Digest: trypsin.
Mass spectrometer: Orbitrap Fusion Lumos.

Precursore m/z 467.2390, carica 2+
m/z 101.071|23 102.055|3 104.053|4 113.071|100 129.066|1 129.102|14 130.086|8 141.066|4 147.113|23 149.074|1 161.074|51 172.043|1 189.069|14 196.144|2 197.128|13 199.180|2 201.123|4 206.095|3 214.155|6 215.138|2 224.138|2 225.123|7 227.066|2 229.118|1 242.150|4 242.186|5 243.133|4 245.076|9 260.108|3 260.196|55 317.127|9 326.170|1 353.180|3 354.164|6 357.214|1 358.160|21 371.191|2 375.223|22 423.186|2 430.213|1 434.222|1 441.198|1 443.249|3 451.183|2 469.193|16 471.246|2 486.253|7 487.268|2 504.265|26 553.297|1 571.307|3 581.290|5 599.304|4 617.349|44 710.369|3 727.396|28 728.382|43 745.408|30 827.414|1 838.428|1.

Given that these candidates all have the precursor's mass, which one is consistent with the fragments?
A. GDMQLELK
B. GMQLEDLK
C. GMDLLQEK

B, i.e. GMQLEDLK. A count of matched b and y ions gives 2 for A, 9 for B and 3 for C.

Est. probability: 0.99
Ion assignments:
ion	m/z
y1	147.11
y2	260.20
y3	375.22
y4	504.27
y5	617.35
y6	745.41
b2	189.07
b3	317.13
b4	430.21
y1-H2O	129.10
y1-NH3	130.09
y2-H2O	242.19
y3-H2O	357.21
y4-H2O	486.25
y6-H2O	727.40
y6-NH3	728.38
a2	161.07
int DL-CO	201.12
int QL-CO	214.16
int LE-CO	215.14
int LE-H2O	225.12
int ED-H2O	227.07
int DL	229.12
int QL	242.15
int LE	243.13
int ED	245.08
int MQ	260.11
int QLE-H2O	353.18
int LED	358.16
int QLE	371.19
int LEDL	471.25
immonium Q	101.07
immonium E	102.06
immonium M	104.05